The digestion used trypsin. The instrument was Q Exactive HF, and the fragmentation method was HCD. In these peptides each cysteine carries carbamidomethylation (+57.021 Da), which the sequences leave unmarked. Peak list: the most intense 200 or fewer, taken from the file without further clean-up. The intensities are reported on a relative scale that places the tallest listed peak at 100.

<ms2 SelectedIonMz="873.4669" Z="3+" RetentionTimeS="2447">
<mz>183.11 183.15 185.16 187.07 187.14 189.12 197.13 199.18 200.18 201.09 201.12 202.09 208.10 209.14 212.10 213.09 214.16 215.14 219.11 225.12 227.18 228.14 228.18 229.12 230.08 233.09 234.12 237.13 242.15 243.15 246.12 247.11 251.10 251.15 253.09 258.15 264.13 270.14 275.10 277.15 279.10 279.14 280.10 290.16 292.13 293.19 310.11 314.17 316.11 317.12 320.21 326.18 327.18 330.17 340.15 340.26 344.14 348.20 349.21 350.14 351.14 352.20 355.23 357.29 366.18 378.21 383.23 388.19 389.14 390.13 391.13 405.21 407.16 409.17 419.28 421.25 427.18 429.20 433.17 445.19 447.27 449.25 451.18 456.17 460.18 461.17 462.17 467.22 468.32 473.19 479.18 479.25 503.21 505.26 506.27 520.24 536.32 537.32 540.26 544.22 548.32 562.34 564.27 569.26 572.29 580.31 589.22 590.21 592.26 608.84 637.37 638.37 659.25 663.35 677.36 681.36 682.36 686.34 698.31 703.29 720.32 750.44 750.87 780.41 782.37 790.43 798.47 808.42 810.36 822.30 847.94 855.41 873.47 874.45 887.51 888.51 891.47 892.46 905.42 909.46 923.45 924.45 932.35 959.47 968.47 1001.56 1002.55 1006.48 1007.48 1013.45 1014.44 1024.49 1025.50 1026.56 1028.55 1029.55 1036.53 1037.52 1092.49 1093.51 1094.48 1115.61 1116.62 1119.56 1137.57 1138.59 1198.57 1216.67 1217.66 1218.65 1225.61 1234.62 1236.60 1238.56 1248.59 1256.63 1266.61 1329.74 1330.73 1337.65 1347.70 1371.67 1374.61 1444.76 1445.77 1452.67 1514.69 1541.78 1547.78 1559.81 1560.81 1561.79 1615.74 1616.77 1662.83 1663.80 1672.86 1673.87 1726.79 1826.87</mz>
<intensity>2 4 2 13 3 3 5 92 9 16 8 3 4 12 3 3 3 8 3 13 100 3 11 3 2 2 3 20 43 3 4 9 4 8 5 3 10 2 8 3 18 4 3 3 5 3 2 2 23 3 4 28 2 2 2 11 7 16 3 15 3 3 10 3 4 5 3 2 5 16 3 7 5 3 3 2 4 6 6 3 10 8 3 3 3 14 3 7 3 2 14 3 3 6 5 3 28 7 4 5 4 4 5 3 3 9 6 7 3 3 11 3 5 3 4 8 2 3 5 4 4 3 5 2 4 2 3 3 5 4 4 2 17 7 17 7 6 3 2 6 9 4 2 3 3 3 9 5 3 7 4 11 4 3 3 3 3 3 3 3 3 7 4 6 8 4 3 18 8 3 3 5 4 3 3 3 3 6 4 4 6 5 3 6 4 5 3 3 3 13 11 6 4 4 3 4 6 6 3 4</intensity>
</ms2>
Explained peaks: [(189.12, "y2"), (199.18, "a2"), (200.18, "a2 isotope"), (227.18, "b2"), (228.18, "b2 isotope"), (314.17, "internal AEI"), (316.11, "internal DAE"), (317.12, "internal DAE isotope"), (326.18, "y3"), (327.18, "y3 isotope"), (330.17, "internal DIT"), (340.26, "b3"), (344.14, "internal IDD"), (348.20, "internal PLH"), (349.21, "internal PLH isotope"), (350.14, "internal YDA"), (351.14, "internal YDA isotope"), (352.20, "internal HLT"), (355.23, "internal LLQ"), (366.18, "internal LDH"), (405.21, "internal LQY"), (407.16, "internal QYD"), (429.20, "internal DAEI"), (445.19, "internal DDIT"), (447.27, "internal PLHV"), (449.25, "internal HLTP"), (467.22, "internal TLDH"), (468.32, "b4"), (473.19, "internal EIDD"), (479.18, "internal YDAE"), (520.24, "internal LQYD"), (536.32, "y5"), (537.32, "y5 isotope"), (608.84, "y11++"), (637.37, "y6"), (638.37, "y6 isotope"), (750.44, "y7"), (780.41, "y14++"), (887.51, "y8"), (888.51, "y8 isotope"), (892.46, "y16-H2O++"), (1002.55, "y9"), (1115.61, "y10"), (1116.62, "y10 isotope"), (1216.67, "y11"), (1256.63, "b22-NH3++"), (1329.74, "y12"), (1330.73, "y12 isotope"), (1444.76, "y13"), (1445.77, "y13 isotope"), (1541.78, "y14-H2O"), (1559.81, "y14"), (1560.81, "y14 isotope"), (1672.86, "y15"), (1673.87, "y15 isotope")]
Best hit: LLLQYDAEIDDITLDHLTPLHVA
Confidence in the match: near certain
Other possibilities: none close
Modifications: none | Chemical formula: C119H188N28O38 | Calculated mass: 2617.3639 Da | Explained intensity: 45% | Bond coverage: 16 of 22 | Observed mass: 2617.379 Da | Cleavage: one end was not made by the enzyme | Order taken from the database: Y5-E8, P19-L20, V22-A23